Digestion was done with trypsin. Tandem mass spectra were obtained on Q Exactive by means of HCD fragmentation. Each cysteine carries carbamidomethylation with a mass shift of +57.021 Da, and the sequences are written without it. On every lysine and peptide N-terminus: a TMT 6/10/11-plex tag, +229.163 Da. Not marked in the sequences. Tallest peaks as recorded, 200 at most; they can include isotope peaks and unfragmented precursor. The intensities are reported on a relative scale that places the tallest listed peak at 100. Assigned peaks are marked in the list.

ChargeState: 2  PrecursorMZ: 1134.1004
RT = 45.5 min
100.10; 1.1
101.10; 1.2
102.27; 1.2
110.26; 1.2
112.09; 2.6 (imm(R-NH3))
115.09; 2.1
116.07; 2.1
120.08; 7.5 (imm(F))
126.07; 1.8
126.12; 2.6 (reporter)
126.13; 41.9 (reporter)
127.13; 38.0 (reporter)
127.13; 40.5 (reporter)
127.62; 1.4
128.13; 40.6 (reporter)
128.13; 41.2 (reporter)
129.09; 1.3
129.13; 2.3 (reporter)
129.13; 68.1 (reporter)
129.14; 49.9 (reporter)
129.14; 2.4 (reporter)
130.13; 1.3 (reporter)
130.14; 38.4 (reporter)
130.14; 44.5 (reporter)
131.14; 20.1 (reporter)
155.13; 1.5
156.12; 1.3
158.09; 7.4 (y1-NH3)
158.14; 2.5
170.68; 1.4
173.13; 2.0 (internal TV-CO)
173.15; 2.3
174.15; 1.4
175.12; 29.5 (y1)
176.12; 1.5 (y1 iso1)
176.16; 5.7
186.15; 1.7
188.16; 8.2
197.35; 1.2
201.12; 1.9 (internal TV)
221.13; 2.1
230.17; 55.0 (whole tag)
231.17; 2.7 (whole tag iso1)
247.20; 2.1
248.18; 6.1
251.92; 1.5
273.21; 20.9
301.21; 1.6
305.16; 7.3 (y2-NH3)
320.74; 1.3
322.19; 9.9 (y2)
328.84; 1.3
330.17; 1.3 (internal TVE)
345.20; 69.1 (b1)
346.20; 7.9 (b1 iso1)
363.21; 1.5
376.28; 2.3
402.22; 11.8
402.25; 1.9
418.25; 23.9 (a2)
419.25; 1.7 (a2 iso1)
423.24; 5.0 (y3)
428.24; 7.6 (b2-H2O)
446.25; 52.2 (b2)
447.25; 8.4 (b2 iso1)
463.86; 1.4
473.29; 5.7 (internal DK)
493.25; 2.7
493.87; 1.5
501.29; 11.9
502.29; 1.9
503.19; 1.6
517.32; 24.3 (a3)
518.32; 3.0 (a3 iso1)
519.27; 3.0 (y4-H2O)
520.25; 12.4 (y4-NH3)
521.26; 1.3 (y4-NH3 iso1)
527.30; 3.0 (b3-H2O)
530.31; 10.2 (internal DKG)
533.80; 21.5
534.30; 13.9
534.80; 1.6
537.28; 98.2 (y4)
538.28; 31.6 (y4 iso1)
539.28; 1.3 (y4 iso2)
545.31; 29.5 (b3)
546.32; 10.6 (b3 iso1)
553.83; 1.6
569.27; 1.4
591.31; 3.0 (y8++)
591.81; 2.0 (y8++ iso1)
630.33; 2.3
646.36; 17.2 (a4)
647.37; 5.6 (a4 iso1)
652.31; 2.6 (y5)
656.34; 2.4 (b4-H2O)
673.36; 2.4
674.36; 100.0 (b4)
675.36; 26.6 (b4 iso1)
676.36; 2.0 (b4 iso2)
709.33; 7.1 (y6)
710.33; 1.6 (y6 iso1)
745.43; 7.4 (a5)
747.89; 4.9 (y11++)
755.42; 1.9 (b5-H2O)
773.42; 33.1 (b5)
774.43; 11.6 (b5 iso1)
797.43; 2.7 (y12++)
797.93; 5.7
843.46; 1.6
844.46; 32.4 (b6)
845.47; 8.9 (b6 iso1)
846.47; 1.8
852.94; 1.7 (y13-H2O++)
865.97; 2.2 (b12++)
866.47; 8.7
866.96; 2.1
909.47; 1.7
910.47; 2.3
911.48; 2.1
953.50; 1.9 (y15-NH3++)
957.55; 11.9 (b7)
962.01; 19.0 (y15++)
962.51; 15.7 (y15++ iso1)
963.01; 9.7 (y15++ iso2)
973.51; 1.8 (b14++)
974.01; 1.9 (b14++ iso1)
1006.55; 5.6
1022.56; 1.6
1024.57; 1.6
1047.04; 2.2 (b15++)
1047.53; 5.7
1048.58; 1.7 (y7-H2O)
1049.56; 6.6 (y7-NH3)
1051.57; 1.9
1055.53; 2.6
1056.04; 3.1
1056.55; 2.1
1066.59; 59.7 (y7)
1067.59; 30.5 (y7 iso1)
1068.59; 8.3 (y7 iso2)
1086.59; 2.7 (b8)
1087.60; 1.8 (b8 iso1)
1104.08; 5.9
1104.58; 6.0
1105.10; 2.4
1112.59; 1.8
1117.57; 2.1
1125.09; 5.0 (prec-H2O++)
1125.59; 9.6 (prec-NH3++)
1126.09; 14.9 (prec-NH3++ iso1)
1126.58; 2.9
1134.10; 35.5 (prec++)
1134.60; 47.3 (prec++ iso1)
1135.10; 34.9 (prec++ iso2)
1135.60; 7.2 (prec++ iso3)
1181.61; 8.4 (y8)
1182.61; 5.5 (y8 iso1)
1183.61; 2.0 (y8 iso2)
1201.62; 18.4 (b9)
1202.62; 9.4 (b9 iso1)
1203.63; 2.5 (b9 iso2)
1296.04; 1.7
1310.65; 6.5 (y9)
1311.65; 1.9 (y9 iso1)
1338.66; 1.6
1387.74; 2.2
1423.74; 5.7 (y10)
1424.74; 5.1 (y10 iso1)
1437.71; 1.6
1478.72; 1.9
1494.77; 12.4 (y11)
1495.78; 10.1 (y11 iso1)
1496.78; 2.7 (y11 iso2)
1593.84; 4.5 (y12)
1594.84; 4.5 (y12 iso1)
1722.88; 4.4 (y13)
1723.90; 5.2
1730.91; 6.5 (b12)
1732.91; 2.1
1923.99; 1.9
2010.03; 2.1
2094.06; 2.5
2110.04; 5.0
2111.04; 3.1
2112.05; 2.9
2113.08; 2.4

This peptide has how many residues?
A total of 16 residues.

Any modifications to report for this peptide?
No, none to report.

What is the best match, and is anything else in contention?
DTVEVALEDKGDNTFR [confident]

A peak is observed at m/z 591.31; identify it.
Assignment for m/z 591.31: y8++, i.e. the last 8 residues (DKGDNTFR), charge 2+.

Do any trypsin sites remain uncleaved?
1, on the C-terminal side of K10.

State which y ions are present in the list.
y1, y2, y3, y4, y5, y6, y7, y8, y9, y10, y11, y12, y13 and y15.

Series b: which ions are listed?
b1, b2, b3, b4, b5, b6, b7, b8, b9, b12, b14 and b15.